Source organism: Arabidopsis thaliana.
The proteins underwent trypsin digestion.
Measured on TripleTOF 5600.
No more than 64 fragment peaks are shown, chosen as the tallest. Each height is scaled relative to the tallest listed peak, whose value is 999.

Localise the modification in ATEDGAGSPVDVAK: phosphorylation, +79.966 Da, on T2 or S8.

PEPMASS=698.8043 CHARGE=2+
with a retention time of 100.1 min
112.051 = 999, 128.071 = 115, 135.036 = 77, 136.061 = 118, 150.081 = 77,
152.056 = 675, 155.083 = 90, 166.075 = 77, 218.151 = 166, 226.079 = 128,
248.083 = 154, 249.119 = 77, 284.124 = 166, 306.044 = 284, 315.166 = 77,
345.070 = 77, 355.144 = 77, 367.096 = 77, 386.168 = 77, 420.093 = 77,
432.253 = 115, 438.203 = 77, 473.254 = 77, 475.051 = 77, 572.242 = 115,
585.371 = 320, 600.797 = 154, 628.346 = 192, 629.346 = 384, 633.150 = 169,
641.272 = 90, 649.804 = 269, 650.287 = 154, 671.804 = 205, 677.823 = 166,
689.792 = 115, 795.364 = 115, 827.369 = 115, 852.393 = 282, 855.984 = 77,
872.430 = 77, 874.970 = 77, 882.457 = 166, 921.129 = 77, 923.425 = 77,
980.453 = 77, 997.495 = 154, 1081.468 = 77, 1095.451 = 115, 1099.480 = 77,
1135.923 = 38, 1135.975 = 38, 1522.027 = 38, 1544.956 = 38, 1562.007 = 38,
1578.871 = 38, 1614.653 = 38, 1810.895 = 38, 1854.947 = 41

So it is S8: ATEDGAGS(+79.97)PVDVAK. There is a fit between y7+ at 795.364, y8+ at 852.393 and y11+ at 1095.451 and S8, and none between y7+ at 795.364, y8+ at 852.393 and y11+ at 1095.451 and T2.

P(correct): 0.99
Fragment ions:
218.151	y2+
432.253	y4+
795.364	y7+
852.393	y8+
923.425	y9+
980.453	y10+
1095.451	y11+
882.457	y10-H3PO4+
997.495	y11-H3PO4+
155.083	b2-H2O+
284.124	b3-H2O+
1081.468	b12-H3PO4+
649.804	precursor-H3PO4++
689.792	precursor-H2O++